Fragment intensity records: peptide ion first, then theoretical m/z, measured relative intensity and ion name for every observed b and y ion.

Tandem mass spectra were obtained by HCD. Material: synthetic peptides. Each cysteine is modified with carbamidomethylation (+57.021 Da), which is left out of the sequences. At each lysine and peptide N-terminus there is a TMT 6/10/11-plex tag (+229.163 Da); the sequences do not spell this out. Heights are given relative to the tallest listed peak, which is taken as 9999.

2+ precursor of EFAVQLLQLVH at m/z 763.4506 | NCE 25
156.0768,9999 (y1)
255.1452,3401 (y2)
359.2128,500 (b1)
368.2292,1500 (y3)
496.2878,700 (y4)
577.3184,400 (b3)
609.3719,400 (y5)
676.3867,900 (b4)
804.4453,2199 (b5)
917.5294,2300 (b6)
1030.6134,1500 (b7)
1158.6720,1600 (b8)
1271.7561,1500 (b9)
1370.8245,1800 (b10)

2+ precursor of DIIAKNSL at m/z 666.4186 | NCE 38
345.1971,9999 (b1)
458.2812,6801 (b2)
494.3236,400 (y7 2+)
500.3338,3401 (b5 2+)
557.3552,3701 (b6 2+)
571.3653,6298 (b3)
600.8713,3999 (b7 2+)
642.4024,3999 (b4)
690.4348,3000 (y4)
761.4719,5497 (y5)
874.5559,3999 (y6)
987.6400,2700 (y7)
999.6603,300 (b5)

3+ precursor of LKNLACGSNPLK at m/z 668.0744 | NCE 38
293.7099,1899 (y3 2+)
343.2543,1100 (b1)
350.7597,800 (b2 2+)
376.2757,6401 (y1)
407.7812,2800 (b3 2+)
464.3232,4399 (b4 2+)
489.3598,2300 (y2)
499.8418,4799 (b5 2+)
579.8571,2800 (b6 2+)
586.4125,9999 (y3)
608.3679,2900 (b7 2+)
651.8839,3200 (b8 2+)
700.4555,1300 (y4)
708.9053,6801 (b9 2+)
757.4317,300 (b10 2+)
787.4875,700 (y5)
813.9737,500 (b11 2+)
814.5551,600 (b3)
830.4844,800 (y11 2+)
844.5090,1600 (y6)
927.6392,600 (b4)
998.6763,800 (b5)
1004.5396,1300 (y7)
1075.5768,800 (y8)
1158.7069,100 (b6)
1188.6608,300 (y9)
1215.7284,200 (b7)
1302.7037,400 (y10)
1416.8033,500 (b9)

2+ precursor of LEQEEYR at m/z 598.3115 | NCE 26
175.1190,2199 (y1)
338.1823,9999 (y2)
343.2543,900 (b1)
467.2249,1400 (y3)
472.2969,1300 (b2)
600.3555,500 (b3)
724.3260,900 (y5)
729.3980,2800 (b4)
853.3687,1200 (y6)
858.4406,9398 (b5)
1021.5040,2199 (b6)

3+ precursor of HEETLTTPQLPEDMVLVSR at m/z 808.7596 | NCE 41
175.1190,2700 (y1)
248.6395,700 (b2 2+)
262.1510,1700 (y2)
313.1608,2800 (b3 2+)
361.2194,1300 (y3)
363.6846,4799 (b4 2+)
367.2291,5200 (b1)
420.2267,600 (b5 2+)
470.7505,300 (b6 2+)
474.3035,1700 (y4)
496.2717,3701 (b2)
523.2710,500 (y9 2+)
573.3719,5000 (y5)
625.3143,6000 (b3)
704.4124,5600 (y6)
726.3620,7900 (b4)
819.4393,2500 (y7)
839.4460,3701 (b5)
940.4937,1999 (b6)
948.4819,1400 (y8)
1041.5414,1100 (b7)
1045.5347,9999 (y9)
1158.6188,1400 (y10)
1286.6772,300 (y11)
1383.7301,1000 (y12)

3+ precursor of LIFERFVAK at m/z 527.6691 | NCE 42
343.2543,9999 (b1)
376.2757,6899 (y1)
425.2790,1100 (y5 2+)
444.7789,1300 (b5 2+)
447.3128,7201 (y2)
456.3383,4899 (b2)
489.8003,200 (y6 2+)
518.3130,300 (b6 2+)
546.3813,3100 (y3)
563.3345,400 (y7 2+)
603.4067,2099 (b3)
619.8766,900 (y8 2+)
693.4497,2400 (y4)
732.4493,1300 (b4)

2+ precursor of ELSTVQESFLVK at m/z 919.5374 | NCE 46
359.2128,9999 (b1)
376.2757,3899 (y1)
472.2969,3601 (b2)
475.3441,1600 (y2)
559.3289,3798 (b3)
588.4282,600 (y3)
660.3766,3200 (b4)
735.4966,200 (y4)
759.4450,1300 (b5)
822.5287,200 (y5)
887.5035,900 (b6)
1016.5461,500 (b7)
1103.5781,300 (b8)